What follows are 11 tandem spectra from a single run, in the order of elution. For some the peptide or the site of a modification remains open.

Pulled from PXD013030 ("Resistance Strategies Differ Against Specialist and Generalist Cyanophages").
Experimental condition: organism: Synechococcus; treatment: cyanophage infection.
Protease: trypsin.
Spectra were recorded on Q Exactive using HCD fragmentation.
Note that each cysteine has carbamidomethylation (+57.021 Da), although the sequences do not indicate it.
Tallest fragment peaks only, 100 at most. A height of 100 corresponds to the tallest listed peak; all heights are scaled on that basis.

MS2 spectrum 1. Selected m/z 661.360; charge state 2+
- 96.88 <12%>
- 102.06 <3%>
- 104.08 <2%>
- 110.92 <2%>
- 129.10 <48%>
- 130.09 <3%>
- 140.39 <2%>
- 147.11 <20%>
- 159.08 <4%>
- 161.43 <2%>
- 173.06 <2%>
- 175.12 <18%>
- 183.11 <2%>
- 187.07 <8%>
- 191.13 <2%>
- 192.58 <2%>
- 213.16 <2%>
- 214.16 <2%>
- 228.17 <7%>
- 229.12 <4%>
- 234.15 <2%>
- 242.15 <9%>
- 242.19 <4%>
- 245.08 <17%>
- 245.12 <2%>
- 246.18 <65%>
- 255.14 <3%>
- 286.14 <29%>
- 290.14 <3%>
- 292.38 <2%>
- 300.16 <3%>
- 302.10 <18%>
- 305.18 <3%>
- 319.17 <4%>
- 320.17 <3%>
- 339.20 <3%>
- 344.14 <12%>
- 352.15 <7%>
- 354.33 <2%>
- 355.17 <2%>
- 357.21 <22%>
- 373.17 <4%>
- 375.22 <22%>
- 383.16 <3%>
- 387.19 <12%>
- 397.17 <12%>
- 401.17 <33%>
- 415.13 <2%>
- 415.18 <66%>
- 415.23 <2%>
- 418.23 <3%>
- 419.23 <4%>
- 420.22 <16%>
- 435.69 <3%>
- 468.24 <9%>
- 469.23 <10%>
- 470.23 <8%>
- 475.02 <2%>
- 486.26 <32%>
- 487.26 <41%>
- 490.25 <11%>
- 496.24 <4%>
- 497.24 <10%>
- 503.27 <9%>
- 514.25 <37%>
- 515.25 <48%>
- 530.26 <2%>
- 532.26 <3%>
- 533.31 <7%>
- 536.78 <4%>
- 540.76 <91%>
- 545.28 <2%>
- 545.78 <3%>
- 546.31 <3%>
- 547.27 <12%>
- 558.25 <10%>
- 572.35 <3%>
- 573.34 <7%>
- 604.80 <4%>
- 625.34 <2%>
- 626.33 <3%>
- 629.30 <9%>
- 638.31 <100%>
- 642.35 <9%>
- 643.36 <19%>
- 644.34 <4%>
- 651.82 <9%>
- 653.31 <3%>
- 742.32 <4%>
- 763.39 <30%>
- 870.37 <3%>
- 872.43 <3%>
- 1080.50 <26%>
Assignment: no reliable match
Neutral mass: 1320.705 Da

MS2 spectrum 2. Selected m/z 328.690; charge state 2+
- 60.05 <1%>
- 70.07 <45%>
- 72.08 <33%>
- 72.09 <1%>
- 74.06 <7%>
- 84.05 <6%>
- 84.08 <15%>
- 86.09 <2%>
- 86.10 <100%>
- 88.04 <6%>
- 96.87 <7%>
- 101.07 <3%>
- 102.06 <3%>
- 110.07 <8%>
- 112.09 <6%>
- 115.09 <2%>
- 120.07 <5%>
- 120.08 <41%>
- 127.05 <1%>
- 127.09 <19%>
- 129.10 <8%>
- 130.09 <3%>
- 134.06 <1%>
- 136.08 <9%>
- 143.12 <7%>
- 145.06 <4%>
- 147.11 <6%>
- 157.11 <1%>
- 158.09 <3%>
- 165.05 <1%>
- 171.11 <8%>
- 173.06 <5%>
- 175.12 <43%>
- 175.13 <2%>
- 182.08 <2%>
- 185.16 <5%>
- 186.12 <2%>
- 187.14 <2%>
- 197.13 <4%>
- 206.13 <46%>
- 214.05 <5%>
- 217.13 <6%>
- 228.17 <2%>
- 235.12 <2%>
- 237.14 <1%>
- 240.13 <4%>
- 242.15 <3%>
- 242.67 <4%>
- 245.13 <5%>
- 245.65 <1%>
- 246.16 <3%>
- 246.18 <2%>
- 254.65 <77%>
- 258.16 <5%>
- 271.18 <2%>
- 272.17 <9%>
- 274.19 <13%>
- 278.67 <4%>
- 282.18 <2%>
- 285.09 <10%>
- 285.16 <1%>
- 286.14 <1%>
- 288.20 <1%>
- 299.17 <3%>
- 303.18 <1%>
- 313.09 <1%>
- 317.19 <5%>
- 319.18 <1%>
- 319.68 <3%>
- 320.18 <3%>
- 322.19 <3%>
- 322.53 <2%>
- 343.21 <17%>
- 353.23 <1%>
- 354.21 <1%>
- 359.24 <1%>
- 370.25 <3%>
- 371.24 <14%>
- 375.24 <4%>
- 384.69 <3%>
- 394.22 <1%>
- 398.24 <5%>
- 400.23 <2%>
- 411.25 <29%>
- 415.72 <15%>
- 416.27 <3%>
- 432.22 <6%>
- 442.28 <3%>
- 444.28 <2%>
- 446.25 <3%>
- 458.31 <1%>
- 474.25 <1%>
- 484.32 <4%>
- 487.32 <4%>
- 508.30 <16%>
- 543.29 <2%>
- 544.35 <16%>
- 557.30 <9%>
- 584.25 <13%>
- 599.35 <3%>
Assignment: unidentified
Neutral mass: 655.365 Da

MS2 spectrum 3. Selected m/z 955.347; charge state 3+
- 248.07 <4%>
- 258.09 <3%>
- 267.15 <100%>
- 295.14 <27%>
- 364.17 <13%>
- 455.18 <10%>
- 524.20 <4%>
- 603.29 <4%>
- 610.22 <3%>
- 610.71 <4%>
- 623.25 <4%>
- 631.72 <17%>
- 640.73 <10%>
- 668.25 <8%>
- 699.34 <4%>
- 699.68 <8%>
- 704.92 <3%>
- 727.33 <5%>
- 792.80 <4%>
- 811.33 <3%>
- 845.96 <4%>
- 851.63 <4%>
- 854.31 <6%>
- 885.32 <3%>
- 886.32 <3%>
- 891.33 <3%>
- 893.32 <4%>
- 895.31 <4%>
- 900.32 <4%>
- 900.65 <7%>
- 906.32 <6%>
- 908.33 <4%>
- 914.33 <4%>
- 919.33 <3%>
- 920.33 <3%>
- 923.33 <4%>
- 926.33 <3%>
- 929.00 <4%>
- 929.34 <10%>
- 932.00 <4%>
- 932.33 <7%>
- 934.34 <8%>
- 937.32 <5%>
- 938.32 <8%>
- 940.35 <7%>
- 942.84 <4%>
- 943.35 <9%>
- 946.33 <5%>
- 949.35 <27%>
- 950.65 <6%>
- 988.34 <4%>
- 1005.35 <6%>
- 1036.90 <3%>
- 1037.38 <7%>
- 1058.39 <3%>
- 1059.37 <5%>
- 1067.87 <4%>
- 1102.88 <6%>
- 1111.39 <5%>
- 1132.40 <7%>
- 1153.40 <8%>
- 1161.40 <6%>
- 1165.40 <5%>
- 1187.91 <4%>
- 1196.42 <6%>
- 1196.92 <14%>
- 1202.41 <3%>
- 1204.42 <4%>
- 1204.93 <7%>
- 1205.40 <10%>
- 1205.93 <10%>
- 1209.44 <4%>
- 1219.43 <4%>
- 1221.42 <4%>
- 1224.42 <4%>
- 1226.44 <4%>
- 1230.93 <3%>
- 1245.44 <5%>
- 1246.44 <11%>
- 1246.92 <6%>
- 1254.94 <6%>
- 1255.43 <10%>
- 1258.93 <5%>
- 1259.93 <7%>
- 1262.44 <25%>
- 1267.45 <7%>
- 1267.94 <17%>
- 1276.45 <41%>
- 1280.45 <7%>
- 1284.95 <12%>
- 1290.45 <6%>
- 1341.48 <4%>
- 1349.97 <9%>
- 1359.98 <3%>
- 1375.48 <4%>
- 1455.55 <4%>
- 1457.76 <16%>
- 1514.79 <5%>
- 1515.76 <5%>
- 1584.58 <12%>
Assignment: no confident match
Neutral mass: 2863.019 Da

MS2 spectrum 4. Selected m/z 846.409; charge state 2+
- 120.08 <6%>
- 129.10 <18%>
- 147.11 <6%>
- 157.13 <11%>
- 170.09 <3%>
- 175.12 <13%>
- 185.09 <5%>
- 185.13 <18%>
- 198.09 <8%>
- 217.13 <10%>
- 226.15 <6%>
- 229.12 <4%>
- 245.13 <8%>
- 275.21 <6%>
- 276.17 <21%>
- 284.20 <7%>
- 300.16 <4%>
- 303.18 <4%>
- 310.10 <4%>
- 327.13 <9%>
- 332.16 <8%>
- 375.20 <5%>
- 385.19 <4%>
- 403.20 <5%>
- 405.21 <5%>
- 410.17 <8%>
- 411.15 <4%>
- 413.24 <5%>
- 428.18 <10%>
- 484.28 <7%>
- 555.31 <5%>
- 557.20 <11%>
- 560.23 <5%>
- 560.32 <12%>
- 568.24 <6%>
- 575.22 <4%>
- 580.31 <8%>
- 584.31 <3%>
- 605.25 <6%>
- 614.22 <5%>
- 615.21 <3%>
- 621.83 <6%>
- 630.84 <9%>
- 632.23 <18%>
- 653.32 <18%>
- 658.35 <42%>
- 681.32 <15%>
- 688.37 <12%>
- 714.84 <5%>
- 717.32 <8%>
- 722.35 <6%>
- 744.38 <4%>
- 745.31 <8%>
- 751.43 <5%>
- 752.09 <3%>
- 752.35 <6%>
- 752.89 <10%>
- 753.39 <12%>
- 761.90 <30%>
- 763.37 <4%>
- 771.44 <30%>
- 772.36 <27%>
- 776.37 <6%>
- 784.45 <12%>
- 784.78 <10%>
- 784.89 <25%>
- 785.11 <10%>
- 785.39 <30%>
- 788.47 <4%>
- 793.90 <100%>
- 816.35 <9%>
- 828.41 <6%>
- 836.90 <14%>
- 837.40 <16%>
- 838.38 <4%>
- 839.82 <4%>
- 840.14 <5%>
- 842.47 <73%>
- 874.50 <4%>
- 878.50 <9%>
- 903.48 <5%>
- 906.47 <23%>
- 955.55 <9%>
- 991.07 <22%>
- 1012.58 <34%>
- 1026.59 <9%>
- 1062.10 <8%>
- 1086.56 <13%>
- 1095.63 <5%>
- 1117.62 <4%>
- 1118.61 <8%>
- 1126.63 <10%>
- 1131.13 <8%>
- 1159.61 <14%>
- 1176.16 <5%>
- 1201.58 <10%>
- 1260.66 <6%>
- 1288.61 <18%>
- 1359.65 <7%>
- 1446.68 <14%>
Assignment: no reliable match
Neutral mass: 1690.803 Da

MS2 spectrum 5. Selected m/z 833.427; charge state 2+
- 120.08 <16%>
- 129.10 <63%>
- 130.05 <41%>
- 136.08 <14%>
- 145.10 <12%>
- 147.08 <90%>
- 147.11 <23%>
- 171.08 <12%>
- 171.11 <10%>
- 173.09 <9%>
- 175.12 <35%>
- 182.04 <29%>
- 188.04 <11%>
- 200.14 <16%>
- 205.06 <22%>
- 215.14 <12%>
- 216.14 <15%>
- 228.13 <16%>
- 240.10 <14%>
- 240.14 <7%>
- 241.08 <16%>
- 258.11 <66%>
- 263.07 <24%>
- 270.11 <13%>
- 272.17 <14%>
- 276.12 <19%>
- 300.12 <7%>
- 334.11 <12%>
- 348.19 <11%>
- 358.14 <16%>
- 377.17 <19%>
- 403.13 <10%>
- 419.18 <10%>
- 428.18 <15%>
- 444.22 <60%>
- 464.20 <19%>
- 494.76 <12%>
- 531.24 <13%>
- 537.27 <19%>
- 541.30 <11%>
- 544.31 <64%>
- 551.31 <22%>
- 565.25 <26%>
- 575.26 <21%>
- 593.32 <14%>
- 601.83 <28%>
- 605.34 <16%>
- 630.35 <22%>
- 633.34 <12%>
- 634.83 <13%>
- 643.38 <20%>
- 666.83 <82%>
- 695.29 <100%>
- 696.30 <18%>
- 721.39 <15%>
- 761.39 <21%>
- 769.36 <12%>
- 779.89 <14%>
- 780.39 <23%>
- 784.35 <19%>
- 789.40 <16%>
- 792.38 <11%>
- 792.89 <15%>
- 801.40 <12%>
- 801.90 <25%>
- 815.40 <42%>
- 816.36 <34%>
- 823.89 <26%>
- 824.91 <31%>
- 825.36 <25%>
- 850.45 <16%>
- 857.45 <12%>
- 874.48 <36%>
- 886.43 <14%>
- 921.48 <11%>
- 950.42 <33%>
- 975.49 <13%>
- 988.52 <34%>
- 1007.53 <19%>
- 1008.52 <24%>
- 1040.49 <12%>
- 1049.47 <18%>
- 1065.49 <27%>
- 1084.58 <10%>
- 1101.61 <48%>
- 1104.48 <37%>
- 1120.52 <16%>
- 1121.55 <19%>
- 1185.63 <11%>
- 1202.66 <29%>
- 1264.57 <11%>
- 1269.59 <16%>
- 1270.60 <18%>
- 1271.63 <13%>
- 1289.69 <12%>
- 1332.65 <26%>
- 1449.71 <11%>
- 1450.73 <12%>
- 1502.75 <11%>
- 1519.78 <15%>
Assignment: unidentified
Neutral mass: 1664.839 Da

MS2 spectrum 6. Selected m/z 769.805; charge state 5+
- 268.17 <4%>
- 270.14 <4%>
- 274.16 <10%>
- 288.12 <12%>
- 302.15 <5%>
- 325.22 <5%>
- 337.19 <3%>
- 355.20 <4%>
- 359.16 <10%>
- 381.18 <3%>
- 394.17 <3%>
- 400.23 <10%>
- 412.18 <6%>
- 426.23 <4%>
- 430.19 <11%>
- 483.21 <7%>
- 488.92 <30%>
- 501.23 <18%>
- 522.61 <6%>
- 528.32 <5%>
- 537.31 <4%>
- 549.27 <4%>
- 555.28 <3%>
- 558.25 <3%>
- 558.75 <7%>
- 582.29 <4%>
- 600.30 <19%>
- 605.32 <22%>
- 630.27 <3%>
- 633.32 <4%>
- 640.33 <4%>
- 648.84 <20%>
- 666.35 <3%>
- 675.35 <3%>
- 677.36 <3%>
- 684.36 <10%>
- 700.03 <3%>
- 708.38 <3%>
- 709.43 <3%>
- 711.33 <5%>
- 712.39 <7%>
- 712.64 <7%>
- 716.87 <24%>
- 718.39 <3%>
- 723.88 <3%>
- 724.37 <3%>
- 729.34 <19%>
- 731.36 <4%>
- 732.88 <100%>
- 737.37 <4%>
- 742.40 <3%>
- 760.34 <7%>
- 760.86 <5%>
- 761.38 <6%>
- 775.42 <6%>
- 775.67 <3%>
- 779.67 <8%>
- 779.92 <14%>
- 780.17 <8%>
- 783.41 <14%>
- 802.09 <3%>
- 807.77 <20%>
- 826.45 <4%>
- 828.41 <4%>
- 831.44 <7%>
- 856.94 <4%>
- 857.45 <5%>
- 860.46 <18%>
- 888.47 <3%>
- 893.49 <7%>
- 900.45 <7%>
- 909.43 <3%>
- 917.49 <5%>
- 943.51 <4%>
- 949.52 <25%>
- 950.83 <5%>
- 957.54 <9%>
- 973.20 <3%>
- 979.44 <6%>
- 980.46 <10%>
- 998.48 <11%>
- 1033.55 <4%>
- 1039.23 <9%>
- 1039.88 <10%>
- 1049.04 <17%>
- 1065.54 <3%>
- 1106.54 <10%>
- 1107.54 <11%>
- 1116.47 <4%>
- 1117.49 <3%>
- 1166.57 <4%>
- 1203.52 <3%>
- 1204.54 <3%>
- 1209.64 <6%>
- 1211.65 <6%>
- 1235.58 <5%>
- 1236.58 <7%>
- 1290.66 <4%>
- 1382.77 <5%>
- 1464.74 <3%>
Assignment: not identified
Neutral mass: 3843.989 Da
Part of the spectrum fits: TDAAAAVEPTAPAVSAPVKPTVSFTPASPSSSSHVKPQR, 5+, precursor 769.61. Ions: b3 288.12, b4 359.16, y3 400.23, b5 430.19, b6 501.23, y4 528.32, b7 600.30, b8 729.34, b11 998.48, b13 1166.57, y11 1209.64

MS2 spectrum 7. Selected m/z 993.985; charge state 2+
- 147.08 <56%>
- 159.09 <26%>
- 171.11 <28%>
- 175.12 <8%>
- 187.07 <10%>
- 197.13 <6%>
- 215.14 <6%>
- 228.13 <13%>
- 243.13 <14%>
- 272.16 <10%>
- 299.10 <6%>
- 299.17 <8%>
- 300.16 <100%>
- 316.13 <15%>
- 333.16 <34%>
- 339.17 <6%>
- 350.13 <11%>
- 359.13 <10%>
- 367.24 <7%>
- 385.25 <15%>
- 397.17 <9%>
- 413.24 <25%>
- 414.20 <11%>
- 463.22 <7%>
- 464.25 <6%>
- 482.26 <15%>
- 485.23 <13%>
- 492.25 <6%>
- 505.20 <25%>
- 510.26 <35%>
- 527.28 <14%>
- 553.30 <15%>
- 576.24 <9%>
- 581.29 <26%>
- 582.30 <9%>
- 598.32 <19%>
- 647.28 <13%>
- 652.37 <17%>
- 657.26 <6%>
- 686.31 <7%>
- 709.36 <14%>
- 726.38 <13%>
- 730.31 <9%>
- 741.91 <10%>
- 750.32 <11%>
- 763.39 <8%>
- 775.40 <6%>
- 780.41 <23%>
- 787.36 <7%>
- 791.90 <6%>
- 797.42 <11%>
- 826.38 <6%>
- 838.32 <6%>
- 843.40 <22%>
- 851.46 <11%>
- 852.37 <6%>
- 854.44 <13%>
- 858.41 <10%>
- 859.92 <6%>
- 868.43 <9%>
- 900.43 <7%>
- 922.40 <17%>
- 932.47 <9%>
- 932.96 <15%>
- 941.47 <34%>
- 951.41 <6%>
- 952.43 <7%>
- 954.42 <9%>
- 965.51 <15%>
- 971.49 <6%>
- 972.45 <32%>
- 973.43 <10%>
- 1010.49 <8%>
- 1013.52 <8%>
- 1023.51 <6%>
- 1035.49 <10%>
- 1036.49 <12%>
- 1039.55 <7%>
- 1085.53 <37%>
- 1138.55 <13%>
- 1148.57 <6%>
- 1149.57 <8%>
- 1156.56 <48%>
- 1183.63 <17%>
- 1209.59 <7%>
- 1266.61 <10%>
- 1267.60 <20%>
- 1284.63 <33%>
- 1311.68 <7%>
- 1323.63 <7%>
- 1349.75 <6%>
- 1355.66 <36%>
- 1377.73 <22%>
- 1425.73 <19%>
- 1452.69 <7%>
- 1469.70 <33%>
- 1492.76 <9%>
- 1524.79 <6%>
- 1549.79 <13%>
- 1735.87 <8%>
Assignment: unassigned
Neutral mass: 1985.955 Da

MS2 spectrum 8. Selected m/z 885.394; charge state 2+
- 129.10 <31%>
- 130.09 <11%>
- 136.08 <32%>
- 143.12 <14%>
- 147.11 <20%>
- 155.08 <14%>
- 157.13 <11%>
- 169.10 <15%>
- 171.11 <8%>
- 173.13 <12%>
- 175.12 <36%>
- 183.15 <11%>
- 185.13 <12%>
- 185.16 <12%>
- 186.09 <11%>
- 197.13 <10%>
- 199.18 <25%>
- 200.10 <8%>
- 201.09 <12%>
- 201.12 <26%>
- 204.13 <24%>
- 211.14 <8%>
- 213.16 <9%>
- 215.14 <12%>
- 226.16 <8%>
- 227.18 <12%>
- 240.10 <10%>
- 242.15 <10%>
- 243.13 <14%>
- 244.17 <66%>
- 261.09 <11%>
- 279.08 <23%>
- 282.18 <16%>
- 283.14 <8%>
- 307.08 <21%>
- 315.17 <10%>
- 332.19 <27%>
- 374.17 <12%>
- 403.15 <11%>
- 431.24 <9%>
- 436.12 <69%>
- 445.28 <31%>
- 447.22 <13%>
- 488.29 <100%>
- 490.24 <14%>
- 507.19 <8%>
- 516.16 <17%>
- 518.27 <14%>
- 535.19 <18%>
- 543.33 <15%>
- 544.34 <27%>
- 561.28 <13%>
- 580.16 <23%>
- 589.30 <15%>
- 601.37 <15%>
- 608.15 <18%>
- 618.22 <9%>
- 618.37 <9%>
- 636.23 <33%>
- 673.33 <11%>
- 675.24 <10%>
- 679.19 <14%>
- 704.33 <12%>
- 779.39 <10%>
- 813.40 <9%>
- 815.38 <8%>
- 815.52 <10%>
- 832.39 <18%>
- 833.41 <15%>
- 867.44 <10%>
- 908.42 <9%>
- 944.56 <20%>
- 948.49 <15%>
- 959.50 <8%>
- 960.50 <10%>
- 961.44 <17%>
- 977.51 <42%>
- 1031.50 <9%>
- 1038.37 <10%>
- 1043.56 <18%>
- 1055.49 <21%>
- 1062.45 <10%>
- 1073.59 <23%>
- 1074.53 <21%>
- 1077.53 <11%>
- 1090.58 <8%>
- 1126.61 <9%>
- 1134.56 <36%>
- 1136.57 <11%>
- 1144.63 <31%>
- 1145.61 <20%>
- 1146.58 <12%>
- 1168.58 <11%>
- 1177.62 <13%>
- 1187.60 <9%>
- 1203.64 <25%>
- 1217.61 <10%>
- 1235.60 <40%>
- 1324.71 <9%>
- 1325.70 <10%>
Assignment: no confident match
Neutral mass: 1768.773 Da

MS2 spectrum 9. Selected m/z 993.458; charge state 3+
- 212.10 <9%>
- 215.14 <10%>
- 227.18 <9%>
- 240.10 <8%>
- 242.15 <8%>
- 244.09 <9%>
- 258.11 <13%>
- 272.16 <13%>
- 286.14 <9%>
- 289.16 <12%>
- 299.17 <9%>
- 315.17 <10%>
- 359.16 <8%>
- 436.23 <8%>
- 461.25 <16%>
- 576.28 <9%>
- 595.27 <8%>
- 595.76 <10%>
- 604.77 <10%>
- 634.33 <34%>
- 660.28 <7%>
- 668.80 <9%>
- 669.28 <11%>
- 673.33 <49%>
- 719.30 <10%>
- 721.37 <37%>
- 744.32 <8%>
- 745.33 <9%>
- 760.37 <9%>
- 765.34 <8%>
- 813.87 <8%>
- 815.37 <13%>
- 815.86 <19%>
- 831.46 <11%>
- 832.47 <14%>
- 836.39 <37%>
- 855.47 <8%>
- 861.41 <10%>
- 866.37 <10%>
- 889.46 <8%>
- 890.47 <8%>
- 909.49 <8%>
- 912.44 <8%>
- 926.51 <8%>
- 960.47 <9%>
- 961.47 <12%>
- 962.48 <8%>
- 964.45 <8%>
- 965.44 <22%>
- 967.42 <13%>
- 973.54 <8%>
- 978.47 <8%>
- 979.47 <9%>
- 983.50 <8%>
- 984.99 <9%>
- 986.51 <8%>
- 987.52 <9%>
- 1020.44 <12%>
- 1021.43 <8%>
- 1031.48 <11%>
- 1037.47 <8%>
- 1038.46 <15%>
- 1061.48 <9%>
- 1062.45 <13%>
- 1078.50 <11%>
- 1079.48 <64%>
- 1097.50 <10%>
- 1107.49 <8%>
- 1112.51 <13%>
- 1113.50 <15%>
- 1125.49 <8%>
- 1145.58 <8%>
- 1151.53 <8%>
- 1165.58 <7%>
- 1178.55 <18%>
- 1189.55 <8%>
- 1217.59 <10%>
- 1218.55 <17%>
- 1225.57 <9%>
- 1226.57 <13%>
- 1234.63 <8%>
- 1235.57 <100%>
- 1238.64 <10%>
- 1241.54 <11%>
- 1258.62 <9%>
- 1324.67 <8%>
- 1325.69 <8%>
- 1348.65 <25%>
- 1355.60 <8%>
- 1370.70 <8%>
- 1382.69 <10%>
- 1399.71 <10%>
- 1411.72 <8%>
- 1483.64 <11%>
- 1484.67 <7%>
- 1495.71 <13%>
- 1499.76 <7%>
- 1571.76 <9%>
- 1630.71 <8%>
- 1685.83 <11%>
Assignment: no confident match
Neutral mass: 2977.352 Da

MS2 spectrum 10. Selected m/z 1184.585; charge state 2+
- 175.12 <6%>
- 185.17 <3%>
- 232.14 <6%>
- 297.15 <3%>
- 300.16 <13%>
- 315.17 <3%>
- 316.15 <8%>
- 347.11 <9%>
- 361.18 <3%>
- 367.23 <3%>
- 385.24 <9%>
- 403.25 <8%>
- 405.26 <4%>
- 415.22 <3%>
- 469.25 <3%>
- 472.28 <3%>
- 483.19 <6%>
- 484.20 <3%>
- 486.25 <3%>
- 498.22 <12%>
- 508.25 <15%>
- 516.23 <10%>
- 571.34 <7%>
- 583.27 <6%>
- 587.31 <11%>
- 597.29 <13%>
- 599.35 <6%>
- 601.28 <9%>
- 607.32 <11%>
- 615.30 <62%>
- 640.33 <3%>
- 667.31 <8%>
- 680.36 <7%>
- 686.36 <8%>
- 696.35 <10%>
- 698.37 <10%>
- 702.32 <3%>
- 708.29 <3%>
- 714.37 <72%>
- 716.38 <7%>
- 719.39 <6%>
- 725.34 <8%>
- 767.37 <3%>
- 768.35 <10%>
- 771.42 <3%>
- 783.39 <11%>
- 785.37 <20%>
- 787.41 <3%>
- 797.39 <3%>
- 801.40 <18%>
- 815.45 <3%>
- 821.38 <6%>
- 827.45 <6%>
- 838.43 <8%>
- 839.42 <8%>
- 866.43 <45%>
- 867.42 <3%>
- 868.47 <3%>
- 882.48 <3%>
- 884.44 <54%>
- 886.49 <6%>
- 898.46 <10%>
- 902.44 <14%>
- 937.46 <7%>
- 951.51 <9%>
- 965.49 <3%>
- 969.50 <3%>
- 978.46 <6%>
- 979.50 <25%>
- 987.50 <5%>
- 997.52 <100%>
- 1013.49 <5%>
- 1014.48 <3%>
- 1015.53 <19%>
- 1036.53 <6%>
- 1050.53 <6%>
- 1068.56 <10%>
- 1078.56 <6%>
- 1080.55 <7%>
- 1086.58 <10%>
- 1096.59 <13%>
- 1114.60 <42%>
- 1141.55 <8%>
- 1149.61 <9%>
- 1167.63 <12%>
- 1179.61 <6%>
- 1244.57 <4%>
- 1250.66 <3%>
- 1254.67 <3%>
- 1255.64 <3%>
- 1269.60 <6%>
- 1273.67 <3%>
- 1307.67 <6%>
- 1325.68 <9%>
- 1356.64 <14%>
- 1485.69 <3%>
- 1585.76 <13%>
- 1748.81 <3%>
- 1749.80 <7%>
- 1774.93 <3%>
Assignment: no confident match
Neutral mass: 2367.155 Da

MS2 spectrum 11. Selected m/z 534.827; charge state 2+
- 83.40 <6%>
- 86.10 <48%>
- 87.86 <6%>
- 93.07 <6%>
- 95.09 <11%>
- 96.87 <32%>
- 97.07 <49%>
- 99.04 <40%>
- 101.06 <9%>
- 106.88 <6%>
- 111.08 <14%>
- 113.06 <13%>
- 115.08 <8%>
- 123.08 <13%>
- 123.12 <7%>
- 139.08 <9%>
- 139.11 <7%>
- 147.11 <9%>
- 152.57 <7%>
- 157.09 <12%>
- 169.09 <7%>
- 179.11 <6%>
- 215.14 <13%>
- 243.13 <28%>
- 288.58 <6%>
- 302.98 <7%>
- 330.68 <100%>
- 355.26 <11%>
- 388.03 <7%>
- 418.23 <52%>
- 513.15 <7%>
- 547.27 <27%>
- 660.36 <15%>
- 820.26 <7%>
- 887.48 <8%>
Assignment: unknown
Neutral mass: 1067.639 Da